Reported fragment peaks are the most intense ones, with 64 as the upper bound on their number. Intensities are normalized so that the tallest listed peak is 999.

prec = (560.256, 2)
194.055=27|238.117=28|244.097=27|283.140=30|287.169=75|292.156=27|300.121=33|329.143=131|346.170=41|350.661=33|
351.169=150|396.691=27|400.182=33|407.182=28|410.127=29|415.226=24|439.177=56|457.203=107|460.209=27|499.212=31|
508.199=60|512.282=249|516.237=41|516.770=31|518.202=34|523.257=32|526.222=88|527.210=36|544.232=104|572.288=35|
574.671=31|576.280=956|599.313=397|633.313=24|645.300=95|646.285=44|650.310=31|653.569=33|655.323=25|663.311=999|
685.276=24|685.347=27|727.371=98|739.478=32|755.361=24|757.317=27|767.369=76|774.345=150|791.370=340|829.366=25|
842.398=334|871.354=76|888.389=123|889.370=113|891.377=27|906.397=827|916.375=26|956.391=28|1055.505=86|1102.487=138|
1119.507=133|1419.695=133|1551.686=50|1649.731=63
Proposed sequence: GGVDQSPQGM(ox)K
Match probability: 99%
Next best: nothing close
Chemical formula: C44H74N14O18S; Intensity explained: 78%; Backbone bonds with an ion: 5 of 10; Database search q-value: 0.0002; Source protein: DNA replication licensing factor MCM7 (Mcm7, Q61881); Protein positions: 360-370; Observed mass: 1118.497 Da
Matched peaks:
283.140: internal PQG
287.169: y(3)-CH4SO
329.143: b(4)
351.169: y(3)
400.182: internal GVDQ
415.226: y(4)-CH4SO
457.203: b(5)
512.282: y(5)-CH4SO
516.237: a(6)
526.222: b(6)-H2O
527.210: b(6)-NH3
544.232: b(6)
576.280: y(5)
599.313: y(6)-CH4SO
645.300: y(6)-H2O
646.285: y(6)-NH3
663.311: y(6)
727.371: y(7)-CH4SO
774.345: y(7)-NH3
791.370: y(7)
842.398: y(8)-CH4SO
888.389: y(8)-H2O
889.370: y(8)-NH3
906.397: y(8)
1119.507: p

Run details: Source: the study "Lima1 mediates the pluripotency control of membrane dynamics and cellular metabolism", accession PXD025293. Source organism: Mus musculus. Experimental condition: treatment: proximity-dependent biotinylation of Lima1 interactors; extract: anti-biotin antibody enrichment of biotinylated peptides. Digested with trypsin. MS/MS acquired on timsTOF Pro. Multiply charged fragments may be listed at their singly charged m/z, since the data were charge-deconvoluted.